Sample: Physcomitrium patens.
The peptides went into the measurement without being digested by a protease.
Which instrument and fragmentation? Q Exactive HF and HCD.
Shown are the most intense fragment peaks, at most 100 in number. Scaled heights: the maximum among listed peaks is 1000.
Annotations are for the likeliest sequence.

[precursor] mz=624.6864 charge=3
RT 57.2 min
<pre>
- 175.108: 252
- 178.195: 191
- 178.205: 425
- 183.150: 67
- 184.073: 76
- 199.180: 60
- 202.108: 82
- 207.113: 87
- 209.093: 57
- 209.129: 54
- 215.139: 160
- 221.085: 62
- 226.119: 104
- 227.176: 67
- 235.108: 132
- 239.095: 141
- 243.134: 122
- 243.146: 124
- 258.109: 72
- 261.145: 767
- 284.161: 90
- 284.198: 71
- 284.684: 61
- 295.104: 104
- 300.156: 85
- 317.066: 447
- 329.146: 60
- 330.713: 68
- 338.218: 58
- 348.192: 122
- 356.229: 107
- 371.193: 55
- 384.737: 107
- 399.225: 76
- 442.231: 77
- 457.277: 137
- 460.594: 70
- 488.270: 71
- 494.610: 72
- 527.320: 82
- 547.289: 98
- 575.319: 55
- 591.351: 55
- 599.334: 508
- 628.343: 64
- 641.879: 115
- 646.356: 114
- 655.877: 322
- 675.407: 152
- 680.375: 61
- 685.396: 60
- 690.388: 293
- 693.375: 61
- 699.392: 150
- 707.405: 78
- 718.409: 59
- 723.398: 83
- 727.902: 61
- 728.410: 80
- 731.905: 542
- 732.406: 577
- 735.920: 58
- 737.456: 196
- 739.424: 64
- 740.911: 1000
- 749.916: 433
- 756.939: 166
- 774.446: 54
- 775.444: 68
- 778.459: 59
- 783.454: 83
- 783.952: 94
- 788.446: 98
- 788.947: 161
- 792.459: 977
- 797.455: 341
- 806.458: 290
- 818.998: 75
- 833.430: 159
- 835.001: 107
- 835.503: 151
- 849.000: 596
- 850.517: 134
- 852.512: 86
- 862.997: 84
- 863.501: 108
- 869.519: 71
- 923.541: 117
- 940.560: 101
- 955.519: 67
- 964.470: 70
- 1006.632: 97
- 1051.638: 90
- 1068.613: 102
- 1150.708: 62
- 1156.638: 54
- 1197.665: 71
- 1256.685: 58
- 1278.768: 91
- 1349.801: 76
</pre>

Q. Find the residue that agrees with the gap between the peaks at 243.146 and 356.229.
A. Measured gap 113.083 versus residue mass 113.084: a match to leucine or isoleucine (L/I).

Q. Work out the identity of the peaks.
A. 261.15 y2; 243.15 b2; 356.23 b3; 457.28 b4; 628.34 b6; 869.52 b8; 940.56 b9; 1068.61 b11; 1197.67 b12; 599.33 b12^2; 655.88 b13^2; 699.39 b14^2; 749.92 b15^2; 806.46 b16^2; 863.00 b17^2; 243.13 y2-H2O; 226.12 b2-NH3; 338.22 b3-H2O; 923.54 b9-NH3; 690.39 b14-H2O^2; 740.91 b15-H2O^2; 797.46 b16-H2O^2; 258.11 int. GAE; 329.15 int. AGAE; 371.19 int. GAEL; 863.50 b17^2 M+1

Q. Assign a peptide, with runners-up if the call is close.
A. NKLTGNKLAGAELSTLLE (very high, 99%)